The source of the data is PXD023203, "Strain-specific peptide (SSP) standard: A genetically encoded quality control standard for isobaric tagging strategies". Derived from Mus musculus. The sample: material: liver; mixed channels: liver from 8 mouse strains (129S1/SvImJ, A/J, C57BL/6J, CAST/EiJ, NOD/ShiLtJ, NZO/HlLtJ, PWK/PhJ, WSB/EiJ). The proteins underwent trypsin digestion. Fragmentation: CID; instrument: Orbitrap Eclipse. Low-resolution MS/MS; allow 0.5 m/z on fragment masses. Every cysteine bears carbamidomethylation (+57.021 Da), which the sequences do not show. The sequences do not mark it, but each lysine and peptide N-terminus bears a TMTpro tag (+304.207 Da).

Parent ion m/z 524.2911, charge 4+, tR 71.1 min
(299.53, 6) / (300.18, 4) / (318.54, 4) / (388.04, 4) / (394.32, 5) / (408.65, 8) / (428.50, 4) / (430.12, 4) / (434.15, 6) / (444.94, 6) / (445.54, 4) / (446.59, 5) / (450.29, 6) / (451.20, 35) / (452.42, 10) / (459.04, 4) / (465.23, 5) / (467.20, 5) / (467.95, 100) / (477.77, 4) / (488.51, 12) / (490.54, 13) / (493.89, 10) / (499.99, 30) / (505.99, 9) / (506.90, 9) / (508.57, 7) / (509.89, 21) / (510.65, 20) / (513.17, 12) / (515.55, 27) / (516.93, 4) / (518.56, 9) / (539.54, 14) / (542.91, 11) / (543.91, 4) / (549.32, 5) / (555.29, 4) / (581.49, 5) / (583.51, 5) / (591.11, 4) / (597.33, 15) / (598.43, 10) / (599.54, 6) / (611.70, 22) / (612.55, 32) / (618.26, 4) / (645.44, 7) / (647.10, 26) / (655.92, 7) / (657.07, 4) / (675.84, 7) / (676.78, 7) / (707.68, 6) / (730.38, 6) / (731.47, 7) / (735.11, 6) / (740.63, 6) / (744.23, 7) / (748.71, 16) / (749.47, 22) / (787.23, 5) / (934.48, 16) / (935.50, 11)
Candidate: YEFQHRPSFFK (confidence 99%)
PTMs: only the fixed ones
Formula: C88[13C]14H146N20[15N]4O23
Error: +0.4 ppm
Precursor neutral mass: 2093.135 Da
Specificity: one end was not made by the enzyme
What each peak is:
mz,ion
467.95,b1+
451.20,y1+
499.99,y9+++ or b9+++
611.70,y7++
748.71,b9++
597.33,b2+
744.23,b3+
465.23,y5++